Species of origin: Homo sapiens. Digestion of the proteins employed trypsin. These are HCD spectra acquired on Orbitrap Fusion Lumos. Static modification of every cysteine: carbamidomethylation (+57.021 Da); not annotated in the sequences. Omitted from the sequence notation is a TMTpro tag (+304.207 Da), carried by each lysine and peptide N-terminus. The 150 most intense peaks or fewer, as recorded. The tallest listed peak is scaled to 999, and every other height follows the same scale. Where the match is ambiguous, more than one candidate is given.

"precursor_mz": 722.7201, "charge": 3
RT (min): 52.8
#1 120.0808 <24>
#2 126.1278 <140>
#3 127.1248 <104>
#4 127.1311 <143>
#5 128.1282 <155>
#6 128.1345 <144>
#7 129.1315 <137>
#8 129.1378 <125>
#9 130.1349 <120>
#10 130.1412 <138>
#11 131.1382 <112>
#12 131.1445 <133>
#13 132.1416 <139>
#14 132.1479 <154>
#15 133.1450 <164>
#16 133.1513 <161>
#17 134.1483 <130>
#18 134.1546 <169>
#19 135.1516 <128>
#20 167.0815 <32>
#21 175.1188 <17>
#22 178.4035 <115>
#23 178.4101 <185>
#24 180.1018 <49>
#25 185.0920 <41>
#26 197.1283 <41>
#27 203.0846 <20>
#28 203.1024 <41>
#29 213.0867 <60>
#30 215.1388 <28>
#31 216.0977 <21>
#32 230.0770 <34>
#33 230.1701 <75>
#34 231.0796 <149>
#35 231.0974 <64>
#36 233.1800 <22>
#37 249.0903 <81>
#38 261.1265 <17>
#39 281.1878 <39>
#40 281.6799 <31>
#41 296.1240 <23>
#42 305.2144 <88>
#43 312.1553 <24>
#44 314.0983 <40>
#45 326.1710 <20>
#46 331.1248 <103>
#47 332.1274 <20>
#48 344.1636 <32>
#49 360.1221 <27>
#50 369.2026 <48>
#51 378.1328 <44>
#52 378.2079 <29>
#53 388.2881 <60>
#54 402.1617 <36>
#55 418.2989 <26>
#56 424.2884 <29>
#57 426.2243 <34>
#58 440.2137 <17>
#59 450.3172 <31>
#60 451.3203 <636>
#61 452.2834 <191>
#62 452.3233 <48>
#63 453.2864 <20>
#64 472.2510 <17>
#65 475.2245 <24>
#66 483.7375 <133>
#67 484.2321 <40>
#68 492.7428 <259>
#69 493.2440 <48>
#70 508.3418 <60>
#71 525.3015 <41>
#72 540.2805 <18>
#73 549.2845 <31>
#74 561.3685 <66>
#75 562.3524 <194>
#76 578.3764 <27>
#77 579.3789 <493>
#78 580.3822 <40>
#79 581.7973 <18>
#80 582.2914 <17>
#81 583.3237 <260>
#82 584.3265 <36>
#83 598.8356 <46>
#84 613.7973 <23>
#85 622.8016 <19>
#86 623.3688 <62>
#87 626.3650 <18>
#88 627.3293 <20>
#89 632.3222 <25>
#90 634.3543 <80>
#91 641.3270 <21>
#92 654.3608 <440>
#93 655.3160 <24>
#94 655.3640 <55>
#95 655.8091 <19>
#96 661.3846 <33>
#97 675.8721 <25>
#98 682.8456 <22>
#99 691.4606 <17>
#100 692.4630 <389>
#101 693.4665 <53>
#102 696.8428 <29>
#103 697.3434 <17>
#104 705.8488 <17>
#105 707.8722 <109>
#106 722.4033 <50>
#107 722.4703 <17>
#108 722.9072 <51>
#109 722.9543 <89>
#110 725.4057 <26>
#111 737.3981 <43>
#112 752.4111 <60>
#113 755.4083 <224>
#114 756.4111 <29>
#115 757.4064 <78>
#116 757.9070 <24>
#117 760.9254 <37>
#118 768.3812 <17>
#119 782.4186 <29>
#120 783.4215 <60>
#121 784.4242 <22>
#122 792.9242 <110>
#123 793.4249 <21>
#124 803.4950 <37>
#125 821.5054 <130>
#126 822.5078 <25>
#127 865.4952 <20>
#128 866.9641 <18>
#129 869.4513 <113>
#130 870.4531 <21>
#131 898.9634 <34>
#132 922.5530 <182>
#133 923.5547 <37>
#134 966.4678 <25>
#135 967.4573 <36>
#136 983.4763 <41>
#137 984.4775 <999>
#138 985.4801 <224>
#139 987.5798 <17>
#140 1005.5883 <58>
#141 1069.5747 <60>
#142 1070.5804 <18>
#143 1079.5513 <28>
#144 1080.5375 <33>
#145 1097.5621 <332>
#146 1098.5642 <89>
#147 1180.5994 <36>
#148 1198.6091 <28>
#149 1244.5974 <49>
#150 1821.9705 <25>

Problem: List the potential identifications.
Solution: FMATNDLM(ox)TELQK, 99%

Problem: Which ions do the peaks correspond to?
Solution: 120.0808 is F immonium, 126.1278 is reporter ion, 127.1248 is reporter ion, 127.1311 is reporter ion, 128.1282 is reporter ion, 128.1345 is reporter ion, 129.1315 is reporter ion, 129.1378 is reporter ion, 130.1349 is reporter ion, 130.1412 is reporter ion, 131.1382 is reporter ion, 131.1445 is reporter ion, 132.1416 is reporter ion, 132.1479 is reporter ion, 133.1450 is reporter ion, 133.1513 is reporter ion, 134.1483 is reporter ion, 134.1546 is reporter ion, 135.1516 is reporter ion, 203.0846 is internal-MA, 203.1024 is internal-TE-CO, 213.0867 is internal-TE-H2O, 216.0977 is internal-TN, 230.0770 is internal-ND, 231.0796 is internal-M(ox)T-H2O, 231.0974 is internal-TE, 249.0903 is internal-M(ox)T, 261.1265 is internal-LM(ox), 281.6799 is y2-NH3^2, 305.2144 is tag ion, 331.1248 is internal-TND, 332.1274 is internal-TND iso1, 360.1221 is internal-M(ox)TE-H2O, 378.1328 is internal-M(ox)TE, 402.1617 is internal-ATND, 424.2884 is a1, 451.3203 is y1, 452.2834 is b1, 452.3233 is y1 iso1, 453.2864 is b1 iso1, 561.3685 is y2-H2O, 562.3524 is y2-NH3, 579.3789 is y2, 580.3822 is y2 iso1, 583.3237 is b2, 584.3265 is b2 iso1, 626.3650 is a3, 654.3608 is b3, 655.3640 is b3 iso1, 692.4630 is y3, 693.4665 is y3 iso1, 737.3981 is b4-H2O, 755.4083 is b4, 756.4111 is b4 iso1, 803.4950 is y4-H2O, 821.5054 is y4, 822.5078 is y4 iso1, 869.4513 is b5, 870.4531 is b5 iso1, 922.5530 is y5, 923.5547 is y5 iso1, 966.4678 is b6-H2O, 967.4573 is b6-NH3, 984.4775 is b6, 985.4801 is b6 iso1, 1005.5883 is y6-CH4SO, 1069.5747 is a7, 1070.5804 is a7 iso1, 1079.5513 is b7-H2O, 1080.5375 is b7-NH3, 1097.5621 is b7, 1098.5642 is b7 iso1, 1180.5994 is b8-CH4SO, 1244.5974 is b8